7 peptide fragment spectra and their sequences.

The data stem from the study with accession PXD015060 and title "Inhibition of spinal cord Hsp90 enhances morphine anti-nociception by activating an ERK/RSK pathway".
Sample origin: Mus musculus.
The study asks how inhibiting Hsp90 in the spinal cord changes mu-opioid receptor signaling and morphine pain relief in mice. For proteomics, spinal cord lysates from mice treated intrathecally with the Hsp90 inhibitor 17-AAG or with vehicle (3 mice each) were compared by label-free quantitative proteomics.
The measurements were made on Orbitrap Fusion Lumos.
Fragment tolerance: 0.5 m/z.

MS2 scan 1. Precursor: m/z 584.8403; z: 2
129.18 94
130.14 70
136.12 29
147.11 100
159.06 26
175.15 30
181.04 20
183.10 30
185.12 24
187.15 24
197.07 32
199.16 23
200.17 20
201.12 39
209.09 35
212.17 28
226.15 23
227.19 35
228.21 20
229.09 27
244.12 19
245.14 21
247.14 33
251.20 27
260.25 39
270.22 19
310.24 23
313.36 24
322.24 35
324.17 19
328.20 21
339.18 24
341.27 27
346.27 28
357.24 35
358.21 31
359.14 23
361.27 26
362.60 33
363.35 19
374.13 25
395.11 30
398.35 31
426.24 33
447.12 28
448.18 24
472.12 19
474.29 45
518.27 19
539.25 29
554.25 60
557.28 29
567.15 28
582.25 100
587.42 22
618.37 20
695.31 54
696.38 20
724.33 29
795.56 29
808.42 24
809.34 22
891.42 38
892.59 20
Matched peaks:
* 147.11 = y1 +K
* 260.25 = y2 +L
* 361.27 = y3 +T
* 474.29 = y4 +L
* 587.42 = y5 +I
* 724.33 = y6 +H
* 795.56 = y7 +A
* 398.35 = y7++
* 374.13 = b3 +[-17.0265]-QYV
* 582.25 = b5 +AH
* 695.31 = b6 +I
* 808.42 = b7 +L
* 129.18 = y1-H2O
* 891.42 = b8-H2O
* 247.14 = a2
* 136.12 = imm. Y
* 696.38 = b6 13C
* 892.59 = b8-H2O 13C
Best hit: [-17.0265]-QYVAHILTLK
P(correct): 99%

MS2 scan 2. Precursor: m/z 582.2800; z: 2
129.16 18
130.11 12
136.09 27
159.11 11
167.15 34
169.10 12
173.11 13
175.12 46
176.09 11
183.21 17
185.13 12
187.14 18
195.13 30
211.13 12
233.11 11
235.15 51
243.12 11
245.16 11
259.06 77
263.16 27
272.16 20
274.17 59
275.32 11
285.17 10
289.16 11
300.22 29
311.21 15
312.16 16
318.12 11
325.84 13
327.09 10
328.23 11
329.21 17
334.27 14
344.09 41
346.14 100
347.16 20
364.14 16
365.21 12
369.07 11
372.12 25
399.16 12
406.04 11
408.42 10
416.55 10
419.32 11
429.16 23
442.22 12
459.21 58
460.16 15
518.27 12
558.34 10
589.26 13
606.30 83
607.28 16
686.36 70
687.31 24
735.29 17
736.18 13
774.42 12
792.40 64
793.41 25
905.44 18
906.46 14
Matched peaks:
* 175.12 = y1 +R
* 289.16 = y2 +N
* 346.14 = y3 +G
* 459.21 = y4 +L
* 606.30 = y5 +F
* 735.29 = y6 +E
* 792.40 = y7 +G
* 905.44 = y8 +I
* 259.06 = b2 +[-17.0265]-QM[+15.9949]
* 372.12 = b3 +I
* 429.16 = b4 +G
* 558.34 = b5 +E
* 442.22 = y4-NH3
* 589.26 = y5-NH3
* 344.09 = a3
* 460.16 = y4 13C
* 607.28 = y5 13C
* 793.41 = y7 13C
Best hit: [-17.0265]-QM[+15.9949]IGEFLGNR
P(correct): 99%

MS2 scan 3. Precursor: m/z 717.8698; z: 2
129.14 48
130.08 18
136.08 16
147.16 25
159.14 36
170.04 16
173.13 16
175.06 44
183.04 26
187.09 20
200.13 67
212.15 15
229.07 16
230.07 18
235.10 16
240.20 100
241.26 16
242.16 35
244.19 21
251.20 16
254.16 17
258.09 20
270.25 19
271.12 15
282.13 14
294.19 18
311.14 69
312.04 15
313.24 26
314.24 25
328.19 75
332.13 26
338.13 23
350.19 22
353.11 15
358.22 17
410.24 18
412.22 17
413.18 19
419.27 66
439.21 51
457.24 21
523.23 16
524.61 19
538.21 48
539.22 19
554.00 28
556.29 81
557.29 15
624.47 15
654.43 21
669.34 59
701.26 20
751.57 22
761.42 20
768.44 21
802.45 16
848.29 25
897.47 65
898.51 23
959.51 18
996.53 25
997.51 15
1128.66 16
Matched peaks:
* 147.16 = y1 +K
* 332.13 = y3 +GQ
* 419.27 = y4 +S
* 556.29 = y5 +H
* 669.34 = y6 +I
* 768.44 = y7 +V
* 897.47 = y8 +E
* 996.53 = y9 +V
* 240.20 = b2 +[-17.0265]-QQ
* 311.14 = b3 +A
* 439.21 = b4 +Q
* 538.21 = b5 +V
* 129.14 = y1-H2O
* 294.19 = b3-NH3
* 212.15 = a2
* 557.29 = y5 13C
* 898.51 = y8 13C
* 997.51 = y9 13C
Best hit: [-17.0265]-QQAQVEVIHSGQK
P(correct): 99%

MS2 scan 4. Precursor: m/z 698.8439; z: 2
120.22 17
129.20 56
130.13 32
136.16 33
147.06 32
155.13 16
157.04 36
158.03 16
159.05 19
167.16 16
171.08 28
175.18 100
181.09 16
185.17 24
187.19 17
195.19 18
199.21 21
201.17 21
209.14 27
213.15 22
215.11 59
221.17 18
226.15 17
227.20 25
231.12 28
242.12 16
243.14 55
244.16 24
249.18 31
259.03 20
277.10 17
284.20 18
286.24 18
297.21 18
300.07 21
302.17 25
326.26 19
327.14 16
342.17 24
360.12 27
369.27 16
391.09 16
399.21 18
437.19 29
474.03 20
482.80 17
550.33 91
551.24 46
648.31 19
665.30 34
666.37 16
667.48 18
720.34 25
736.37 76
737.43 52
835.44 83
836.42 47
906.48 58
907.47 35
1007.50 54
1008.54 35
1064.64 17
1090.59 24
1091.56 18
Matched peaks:
* 175.18 = y1 +R
* 437.19 = y3 +FD
* 550.33 = y4 +I
* 665.30 = y5 +D
* 736.37 = y6 +A
* 835.44 = y7 +V
* 906.48 = y8 +A
* 1007.50 = y9 +T
* 243.14 = b2 +LE
* 157.04 = y1-H2O
* 648.31 = y5-NH3
* 215.11 = a2
* 120.22 = imm. F
* 666.37 = y5 13C
* 836.42 = y7 13C
* 907.47 = y8 13C
* 1008.54 = y9 13C
Best hit: LEM[+15.9949]TAVADIFDR
P(correct): 99%

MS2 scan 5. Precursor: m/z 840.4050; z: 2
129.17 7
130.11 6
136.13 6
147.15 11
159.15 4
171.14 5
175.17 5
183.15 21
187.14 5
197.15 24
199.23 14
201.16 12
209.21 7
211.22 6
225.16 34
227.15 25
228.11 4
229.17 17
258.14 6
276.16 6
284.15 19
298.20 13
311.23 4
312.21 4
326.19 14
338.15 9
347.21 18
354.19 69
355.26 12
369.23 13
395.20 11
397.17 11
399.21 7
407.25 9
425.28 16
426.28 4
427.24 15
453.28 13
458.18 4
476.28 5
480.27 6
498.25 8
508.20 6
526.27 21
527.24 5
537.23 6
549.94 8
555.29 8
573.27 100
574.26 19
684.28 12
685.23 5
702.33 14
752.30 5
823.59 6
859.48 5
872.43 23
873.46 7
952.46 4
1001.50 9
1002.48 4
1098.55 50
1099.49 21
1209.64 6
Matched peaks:
* 147.15 = y1 +K
* 276.16 = y2 +E
* 347.21 = y3 +A
* 476.28 = y4 +E
* 573.27 = y5 +P
* 702.33 = y6 +E
* 872.43 = y8 +GL
* 1001.50 = y9 +E
* 1098.55 = y10 +P
* 549.94 = y10++
* 225.16 = b2 +[-17.0265]-QL
* 354.19 = b3 +E
* 453.28 = b4 +V
* 129.17 = y1-H2O
* 258.14 = y2-H2O
* 458.18 = y4-H2O
* 555.29 = y5-H2O
* 684.28 = y6-H2O
* 399.21 = y7-H2O++
* 1209.64 = y11-H2O
* 197.15 = a2
* 326.19 = a3
* 425.28 = a4
* 355.26 = b3 13C
* 574.26 = y5 13C
* 873.46 = y8 13C
* 1002.48 = y9 13C
* 1099.49 = y10 13C
Best hit: [-17.0265]-QLEVEPEGLEPEAEK
P(correct): 99%

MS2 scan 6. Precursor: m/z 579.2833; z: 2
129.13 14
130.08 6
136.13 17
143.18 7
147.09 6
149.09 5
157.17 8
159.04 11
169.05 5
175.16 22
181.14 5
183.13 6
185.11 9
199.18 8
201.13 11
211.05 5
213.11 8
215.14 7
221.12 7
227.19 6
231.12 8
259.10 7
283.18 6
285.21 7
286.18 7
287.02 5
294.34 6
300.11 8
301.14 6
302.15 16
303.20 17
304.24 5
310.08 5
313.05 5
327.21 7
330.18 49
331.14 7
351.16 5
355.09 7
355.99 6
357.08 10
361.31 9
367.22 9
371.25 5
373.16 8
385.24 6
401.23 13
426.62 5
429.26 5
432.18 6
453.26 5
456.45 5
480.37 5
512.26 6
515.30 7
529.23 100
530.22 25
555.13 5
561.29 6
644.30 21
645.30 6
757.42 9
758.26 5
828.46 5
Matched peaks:
* 175.16 = y1 +R
* 303.20 = y2 +Q
* 432.18 = y3 +E
* 529.23 = y4 +P
* 644.30 = y5 +D
* 757.42 = y6 +L
* 828.46 = y7 +A
* 259.10 = b2 +[-17.0265]-QF
* 330.18 = b3 +A
* 401.23 = b4 +A
* 157.17 = y1-H2O
* 285.21 = y2-H2O
* 286.18 = y2-NH3
* 512.26 = y4-NH3
* 313.05 = b3-NH3
* 231.12 = a2
* 302.15 = a3
* 373.16 = a4
* 530.22 = y4 13C
* 645.30 = y5 13C
* 758.26 = y6 13C
Best hit: [-17.0265]-QFAALDPEQR
P(correct): 99%

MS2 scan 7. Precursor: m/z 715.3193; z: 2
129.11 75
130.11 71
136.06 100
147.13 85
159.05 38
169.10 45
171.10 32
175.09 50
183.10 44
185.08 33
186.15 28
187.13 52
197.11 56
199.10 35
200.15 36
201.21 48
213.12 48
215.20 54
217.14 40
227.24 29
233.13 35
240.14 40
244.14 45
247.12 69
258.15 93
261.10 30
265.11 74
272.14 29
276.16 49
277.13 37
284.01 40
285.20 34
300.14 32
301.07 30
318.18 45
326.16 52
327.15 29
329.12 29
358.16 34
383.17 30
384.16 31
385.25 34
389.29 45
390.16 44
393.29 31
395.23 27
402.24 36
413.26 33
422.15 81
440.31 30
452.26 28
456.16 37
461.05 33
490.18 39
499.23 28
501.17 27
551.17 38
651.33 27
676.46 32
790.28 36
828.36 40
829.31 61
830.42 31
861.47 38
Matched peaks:
* 147.13 = y1 +K
* 276.16 = y2 +E
* 389.29 = y3 +L
* 490.18 = y4 +T
* 676.46 = y5 +W
* 790.28 = y6 +N
* 861.47 = y7 +A
* 440.31 = b3 +EYM[+15.9949]
* 129.11 = y1-H2O
* 551.17 = b4-H2O
* 265.11 = a2
* 136.06 = imm. Y
* 159.05 = imm. W
Best hit: EYM[+15.9949]EANWTLEK
P(correct): 99%